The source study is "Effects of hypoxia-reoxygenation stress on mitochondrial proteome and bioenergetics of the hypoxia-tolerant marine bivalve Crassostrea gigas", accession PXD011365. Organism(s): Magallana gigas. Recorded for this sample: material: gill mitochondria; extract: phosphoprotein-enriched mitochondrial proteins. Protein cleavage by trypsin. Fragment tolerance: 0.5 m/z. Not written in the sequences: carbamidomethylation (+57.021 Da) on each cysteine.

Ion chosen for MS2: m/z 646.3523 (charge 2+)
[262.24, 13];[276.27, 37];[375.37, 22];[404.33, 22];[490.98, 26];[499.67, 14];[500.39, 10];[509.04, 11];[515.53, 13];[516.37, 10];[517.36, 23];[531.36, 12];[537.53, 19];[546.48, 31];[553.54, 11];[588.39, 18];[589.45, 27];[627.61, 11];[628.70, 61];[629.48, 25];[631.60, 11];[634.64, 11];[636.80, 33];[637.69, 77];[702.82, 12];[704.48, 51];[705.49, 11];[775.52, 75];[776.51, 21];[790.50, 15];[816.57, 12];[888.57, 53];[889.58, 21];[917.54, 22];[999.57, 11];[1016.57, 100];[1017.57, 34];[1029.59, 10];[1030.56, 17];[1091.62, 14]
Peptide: FQQLADTILSR
Confidence: 99%
Chemical formula: C57H94N16O18
Precursor error: -2.4 ppm
Share of listed intensity explained: 65%
Order not fixed by the main ion series: F1-Q2, T7-I8, S10-R11
What each peak is:
  262.24 y2
  276.27 b2
  375.37 y3
  404.33 b3
  500.39 b4-NH3
  509.04 y9++
  517.36 b4
  588.39 b5
  589.45 y5
  637.69 p-H2O++
  704.48 y6
  705.49 y6 isotope
  775.52 y7
  776.51 y7 isotope
  888.57 y8
  889.58 y8 isotope
  917.54 b8
  1016.57 y9
  1017.57 y9 isotope
  1030.56 b9